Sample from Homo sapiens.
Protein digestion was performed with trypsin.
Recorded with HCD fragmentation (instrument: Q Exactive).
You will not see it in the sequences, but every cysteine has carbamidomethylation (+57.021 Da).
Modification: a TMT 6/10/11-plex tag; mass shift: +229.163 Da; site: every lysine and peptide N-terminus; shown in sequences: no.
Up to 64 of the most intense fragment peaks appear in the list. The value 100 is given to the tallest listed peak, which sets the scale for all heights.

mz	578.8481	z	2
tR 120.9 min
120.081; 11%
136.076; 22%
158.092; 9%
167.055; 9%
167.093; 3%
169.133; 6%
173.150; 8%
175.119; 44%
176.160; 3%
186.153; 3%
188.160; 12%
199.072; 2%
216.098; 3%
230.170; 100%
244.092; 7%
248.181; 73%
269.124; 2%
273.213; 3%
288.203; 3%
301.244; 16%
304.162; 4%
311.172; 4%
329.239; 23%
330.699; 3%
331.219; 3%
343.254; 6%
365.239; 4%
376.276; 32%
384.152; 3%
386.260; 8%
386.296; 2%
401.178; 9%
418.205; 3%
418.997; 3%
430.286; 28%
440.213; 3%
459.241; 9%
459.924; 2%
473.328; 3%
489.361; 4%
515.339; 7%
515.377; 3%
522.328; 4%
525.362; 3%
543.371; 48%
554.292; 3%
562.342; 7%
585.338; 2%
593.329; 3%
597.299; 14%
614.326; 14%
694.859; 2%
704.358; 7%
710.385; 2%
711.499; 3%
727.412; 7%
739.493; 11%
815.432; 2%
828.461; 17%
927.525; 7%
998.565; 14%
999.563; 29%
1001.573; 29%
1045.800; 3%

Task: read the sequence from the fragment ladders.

Neutral precursor mass: 1155.682 Da, from m/z 578.8481 at charge 2+.

y-ion ladder, read starting at the C-terminus, from H2O plus a proton (19.018):
y1 175.119: +156.101 = R
y2 304.162: +129.043 = E
y3 418.205: +114.043 = N
y5 614.326: +196.121 = possibly P + V (order not shown)
y6 727.412: +113.086 = L/I
y7 828.461: +101.049 = T
Spacing between the final y ion and MH+: 328.23 = V with the terminal +229.16

Take a proton (1.007) as the start and read the b series from the N-terminus:
b1 329.239: +328.232 = V with the terminal +229.16
b2 430.286: +101.047 = T
b3 543.371: +113.085 = L/I
b5 739.493: +196.122 = possibly P + V (order not shown)
Subtracting water and the last b ion from MH+: 399.19 = an unresolved gap

Together the steps give VTL(196.122 Da)NER, with each open stretch written as its mass. Read L as L or I.

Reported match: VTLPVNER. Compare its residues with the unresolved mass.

Gap 196.122 -> PV (196.121)
The peptide's calculated mass is 1155.681 Da.

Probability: 99%
Annotation: 158.092 y1-NH3, 175.119 y1, 230.170 whole tag, 301.244 a1, 304.162 y2, 311.172 internal PVN, 329.239 b1, 401.178 y3-NH3, 418.205 y3, 430.286 b2, 440.213 internal PVNE, 515.377 a3, 525.362 b3-H2O, 543.371 b3, 597.299 y5-NH3, 614.326 y5, 710.385 y6-NH3, 711.499 a5, 727.412 y6, 739.493 b5, 828.461 y7